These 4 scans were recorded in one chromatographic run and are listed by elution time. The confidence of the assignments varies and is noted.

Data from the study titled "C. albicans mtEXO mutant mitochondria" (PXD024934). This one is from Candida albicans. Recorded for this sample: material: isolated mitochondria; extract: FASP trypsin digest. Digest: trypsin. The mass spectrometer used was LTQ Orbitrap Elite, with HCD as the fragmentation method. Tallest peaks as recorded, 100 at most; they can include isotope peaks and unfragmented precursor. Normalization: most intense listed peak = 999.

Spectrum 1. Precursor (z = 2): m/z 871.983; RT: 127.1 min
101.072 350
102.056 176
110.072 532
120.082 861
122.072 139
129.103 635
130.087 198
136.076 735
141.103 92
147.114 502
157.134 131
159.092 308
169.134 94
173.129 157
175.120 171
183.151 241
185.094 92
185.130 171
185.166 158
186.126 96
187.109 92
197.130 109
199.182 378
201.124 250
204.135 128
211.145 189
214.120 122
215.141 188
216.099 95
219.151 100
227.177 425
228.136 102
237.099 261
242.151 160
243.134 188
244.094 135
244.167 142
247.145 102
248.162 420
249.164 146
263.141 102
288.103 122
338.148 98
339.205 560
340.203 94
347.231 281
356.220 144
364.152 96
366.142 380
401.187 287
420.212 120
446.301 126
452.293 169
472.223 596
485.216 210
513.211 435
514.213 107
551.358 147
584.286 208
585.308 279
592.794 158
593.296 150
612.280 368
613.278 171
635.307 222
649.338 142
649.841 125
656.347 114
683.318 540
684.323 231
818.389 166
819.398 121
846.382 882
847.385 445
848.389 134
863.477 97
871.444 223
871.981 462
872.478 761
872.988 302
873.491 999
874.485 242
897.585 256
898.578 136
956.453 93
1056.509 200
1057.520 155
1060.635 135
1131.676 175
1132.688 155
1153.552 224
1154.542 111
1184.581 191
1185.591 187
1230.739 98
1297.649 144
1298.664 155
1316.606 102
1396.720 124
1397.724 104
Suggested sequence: unknown

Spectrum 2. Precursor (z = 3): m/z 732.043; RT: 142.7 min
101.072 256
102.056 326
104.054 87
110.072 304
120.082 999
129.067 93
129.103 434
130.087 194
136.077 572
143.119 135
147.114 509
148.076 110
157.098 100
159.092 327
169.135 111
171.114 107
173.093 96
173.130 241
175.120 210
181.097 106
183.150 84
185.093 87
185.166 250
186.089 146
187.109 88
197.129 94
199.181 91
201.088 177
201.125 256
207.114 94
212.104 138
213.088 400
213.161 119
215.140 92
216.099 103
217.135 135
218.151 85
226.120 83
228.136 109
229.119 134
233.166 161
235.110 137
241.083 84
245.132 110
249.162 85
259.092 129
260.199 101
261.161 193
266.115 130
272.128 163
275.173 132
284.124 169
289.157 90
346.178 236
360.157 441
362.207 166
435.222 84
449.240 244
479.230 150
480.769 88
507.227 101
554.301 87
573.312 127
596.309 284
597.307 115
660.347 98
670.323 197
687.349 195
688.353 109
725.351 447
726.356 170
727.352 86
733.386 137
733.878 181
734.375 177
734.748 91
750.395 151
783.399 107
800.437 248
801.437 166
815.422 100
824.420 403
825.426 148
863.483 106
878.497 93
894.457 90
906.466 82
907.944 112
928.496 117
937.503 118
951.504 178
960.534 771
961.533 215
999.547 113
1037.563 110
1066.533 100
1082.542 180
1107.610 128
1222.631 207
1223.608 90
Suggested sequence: unidentified

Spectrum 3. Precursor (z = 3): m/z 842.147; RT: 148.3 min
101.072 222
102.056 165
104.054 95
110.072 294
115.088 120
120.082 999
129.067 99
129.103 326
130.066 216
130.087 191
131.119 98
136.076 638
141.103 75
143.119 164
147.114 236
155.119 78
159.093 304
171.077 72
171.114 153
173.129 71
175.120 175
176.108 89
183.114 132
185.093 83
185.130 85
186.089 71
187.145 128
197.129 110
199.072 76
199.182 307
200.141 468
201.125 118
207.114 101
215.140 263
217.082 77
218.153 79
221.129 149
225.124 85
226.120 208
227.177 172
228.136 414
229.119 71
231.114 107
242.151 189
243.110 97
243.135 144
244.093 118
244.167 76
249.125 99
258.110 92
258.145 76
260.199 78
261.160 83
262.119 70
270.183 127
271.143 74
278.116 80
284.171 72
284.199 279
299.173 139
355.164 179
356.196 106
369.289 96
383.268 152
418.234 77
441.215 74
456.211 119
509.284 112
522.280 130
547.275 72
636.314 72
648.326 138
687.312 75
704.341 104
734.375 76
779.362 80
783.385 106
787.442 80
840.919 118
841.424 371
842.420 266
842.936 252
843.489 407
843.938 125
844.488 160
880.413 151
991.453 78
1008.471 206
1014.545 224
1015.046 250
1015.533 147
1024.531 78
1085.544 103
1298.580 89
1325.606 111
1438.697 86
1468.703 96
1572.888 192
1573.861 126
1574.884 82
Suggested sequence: no reliable match

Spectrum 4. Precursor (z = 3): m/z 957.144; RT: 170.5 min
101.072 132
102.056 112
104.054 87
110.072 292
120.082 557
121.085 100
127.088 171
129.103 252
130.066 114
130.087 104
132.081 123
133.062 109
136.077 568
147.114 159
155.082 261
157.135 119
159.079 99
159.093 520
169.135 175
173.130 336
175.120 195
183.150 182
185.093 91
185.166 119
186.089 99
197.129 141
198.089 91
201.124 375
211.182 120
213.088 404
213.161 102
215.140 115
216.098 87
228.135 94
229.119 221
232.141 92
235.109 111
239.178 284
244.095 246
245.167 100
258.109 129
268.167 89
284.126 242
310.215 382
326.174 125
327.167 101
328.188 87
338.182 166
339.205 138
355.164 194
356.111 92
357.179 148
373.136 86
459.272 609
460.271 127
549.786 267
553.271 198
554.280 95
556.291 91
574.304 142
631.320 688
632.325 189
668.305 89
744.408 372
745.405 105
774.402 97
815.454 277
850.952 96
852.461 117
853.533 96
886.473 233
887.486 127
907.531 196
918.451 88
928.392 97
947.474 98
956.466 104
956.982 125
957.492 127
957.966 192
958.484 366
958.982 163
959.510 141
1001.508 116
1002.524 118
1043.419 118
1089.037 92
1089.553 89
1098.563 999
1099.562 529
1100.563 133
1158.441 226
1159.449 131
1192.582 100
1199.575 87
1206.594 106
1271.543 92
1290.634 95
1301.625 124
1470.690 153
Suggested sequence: no reliable match